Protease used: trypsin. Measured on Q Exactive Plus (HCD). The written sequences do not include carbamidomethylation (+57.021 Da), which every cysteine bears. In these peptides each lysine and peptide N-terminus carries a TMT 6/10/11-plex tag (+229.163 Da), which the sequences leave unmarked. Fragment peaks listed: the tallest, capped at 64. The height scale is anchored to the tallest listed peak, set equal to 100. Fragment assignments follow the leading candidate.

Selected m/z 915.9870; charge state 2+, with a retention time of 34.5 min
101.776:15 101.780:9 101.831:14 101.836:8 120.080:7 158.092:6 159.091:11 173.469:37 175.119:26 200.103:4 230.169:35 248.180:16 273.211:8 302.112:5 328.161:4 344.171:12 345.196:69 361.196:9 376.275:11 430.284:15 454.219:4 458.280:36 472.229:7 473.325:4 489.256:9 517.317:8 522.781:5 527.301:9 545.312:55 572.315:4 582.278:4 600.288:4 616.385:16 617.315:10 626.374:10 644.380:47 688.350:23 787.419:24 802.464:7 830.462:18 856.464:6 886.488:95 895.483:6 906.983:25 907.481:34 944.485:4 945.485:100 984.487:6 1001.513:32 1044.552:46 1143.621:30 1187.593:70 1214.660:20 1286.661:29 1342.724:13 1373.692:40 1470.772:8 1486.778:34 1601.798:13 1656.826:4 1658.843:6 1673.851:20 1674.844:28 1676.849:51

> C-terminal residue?
The residue is arginine (R).

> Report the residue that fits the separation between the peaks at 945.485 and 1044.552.
The spacing of 99.067 matches valine (V), whose residue mass is 99.068.

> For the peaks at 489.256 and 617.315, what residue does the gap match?
Measured gap 128.059 versus residue mass 128.059: a match to glutamine (Q).

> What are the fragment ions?
- 945.485: b6
- 886.488: y7
- 1187.593: y9
- 345.196: b1
- 545.312: b3
- 644.380: b4
- 1044.552: b7
- 1373.692: y11
- 458.280: b2
- 230.169: tag ion
- 1486.778: y12
- 907.481: prec-NH3^2
- 1001.513: y8
- 1143.621: b8
- 1286.661: y10
- 175.119: y1
- 906.983: prec-H2O^2
- 787.419: y6
- 688.350: y5
- 1214.660: b9
- 830.462: b5
- 616.385: a4
- 430.284: a2
- 1342.724: b10
- 344.171: y2-NH3
- 159.091: imm W
- 617.315: y4
- 626.374: b4-H2O
- 527.301: b3-H2O
- 489.256: y3
- 361.196: y2
- 517.317: a3
- 1470.772: b11
- 472.229: y3-NH3
- 802.464: a5
- 158.092: y1-NH3
- 984.487: y8-NH3
- 302.112: internal WD
- 200.103: internal AQ
- 600.288: y4-NH3
- 328.161: internal AQQ

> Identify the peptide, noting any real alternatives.
DLSVWDVVAQQWR [99%]

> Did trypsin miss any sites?
No site was missed.